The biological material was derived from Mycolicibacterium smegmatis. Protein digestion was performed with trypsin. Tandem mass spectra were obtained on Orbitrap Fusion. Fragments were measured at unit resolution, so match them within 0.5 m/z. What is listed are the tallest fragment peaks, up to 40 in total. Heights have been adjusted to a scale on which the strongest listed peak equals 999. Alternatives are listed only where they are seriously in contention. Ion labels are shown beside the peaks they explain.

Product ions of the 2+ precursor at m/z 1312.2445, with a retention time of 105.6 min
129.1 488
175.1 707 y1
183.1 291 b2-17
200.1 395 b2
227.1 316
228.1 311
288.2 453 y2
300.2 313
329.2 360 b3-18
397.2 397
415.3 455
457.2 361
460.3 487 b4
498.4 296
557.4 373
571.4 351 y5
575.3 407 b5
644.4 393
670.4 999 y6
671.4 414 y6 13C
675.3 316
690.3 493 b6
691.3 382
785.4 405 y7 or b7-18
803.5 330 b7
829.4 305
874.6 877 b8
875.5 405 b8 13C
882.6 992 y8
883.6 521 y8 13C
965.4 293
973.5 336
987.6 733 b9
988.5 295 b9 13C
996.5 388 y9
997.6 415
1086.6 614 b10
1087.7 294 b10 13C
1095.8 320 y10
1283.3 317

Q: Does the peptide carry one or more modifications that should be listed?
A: No, none.

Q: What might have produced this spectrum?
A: {"KAFLDDLAIVTGGQVVNPDVGLLLR": "99%"}